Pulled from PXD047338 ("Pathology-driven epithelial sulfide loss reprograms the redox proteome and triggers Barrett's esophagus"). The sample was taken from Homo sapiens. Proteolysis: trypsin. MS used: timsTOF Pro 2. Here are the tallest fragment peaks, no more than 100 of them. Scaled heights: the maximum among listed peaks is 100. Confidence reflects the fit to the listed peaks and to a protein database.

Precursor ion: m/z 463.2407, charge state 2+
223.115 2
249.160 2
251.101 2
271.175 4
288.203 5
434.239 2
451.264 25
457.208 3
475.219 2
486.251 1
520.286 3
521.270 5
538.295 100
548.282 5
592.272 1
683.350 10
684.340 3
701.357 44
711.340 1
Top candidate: [Gln->pyro-Glu]-QLYPFFK
Chance of being right: 90%
Modifications: cyclisation to pyroglutamate on the N-terminus | Error: -8.3 ppm | Matched intensity: 69% | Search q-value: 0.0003 | Taxon: Homo sapiens
Assignments:
538.295	y4
701.357	y5 +Y
521.270	y4-NH3
684.340	y5-NH3